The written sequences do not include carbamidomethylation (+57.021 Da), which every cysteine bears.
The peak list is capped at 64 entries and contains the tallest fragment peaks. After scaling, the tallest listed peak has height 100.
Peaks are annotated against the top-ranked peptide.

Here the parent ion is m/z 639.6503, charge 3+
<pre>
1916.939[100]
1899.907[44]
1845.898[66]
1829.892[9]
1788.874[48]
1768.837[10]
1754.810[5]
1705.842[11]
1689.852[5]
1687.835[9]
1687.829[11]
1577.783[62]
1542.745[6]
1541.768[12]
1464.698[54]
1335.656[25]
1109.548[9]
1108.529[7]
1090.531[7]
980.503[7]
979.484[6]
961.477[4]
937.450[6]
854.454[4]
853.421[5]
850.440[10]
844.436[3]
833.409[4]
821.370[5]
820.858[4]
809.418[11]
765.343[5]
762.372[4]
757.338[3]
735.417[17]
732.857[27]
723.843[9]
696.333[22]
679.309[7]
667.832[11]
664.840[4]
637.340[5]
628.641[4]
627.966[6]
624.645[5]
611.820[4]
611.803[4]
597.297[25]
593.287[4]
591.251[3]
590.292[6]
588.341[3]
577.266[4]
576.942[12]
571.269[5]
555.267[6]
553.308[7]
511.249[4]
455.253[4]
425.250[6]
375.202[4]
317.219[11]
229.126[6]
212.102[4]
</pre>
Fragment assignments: 317.219 is y3; 588.341 is y5; 735.417 is y6; 850.440 is y7; 979.484 is y8; 1108.529 is y9; 1335.656 is y11; 1464.698 is y12; 732.857 is y12(2+); 1577.783 is y13; 1705.842 is y14; 853.421 is y14(2+); 1788.874 is y15; 1845.898 is y16; 212.102 is b3; 696.333 is b7; 809.418 is b8; 833.409 is y7-NH3; 961.477 is y8-H2O; 723.843 is y12-H2O(2+); 1687.829 is y14-H2O; 679.309 is b7-NH3; 820.858 is b15-NH3(2+); 1916.939 is prec
Candidates:
- AGT[-18.0106]QIENIEEDFRDGLK (confidence 0.85)
Calculated mass: 1915.9276 Da | Mass error: +0.8 ppm | Share of listed intensity explained: 64% | Bond coverage: 13 of 16 | From protein: Alpha-actinin-1 (Actn1, Q7TPR4) | Protein's organism: Mus musculus | Residues the ladder does not order: R13-D14, G15-K17

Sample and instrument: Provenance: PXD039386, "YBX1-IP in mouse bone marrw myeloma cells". The sample material stems from Mus musculus. The protease here was trypsin. Note that the data were acquired on Q Exactive HF with CID fragmentation.